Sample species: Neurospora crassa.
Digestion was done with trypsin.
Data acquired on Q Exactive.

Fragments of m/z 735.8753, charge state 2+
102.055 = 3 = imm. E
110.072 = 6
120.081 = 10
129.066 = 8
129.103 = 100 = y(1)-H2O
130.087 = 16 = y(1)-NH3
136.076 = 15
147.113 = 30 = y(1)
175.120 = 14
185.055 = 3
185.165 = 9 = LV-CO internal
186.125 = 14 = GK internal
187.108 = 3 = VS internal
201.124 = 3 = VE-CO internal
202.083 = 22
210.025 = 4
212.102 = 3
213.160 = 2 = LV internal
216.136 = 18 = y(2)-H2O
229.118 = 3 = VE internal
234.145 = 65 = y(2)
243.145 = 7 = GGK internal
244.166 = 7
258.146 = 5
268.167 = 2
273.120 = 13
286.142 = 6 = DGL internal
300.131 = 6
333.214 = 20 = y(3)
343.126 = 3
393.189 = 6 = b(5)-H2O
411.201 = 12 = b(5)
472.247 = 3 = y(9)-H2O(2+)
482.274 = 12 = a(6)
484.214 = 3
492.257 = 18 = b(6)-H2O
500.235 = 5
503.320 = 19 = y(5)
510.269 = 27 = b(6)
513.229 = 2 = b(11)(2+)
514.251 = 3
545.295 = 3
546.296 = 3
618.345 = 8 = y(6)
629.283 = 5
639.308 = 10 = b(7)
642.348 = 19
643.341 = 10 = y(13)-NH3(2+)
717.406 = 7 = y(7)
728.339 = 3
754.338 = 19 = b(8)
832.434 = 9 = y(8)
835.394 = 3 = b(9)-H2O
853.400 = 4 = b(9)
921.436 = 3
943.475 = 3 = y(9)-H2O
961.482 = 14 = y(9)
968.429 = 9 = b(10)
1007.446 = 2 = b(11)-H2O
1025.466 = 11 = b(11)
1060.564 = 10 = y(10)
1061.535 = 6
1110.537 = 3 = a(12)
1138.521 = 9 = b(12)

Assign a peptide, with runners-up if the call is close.
[-17.0265]-QGGGKVEDVDGLVSK
Reliability: 99%

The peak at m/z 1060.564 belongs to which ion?
The peak at m/z 1060.564 is assigned to y(10), which represents the last 10 residues (VEDVDGLVSK), charge 1+.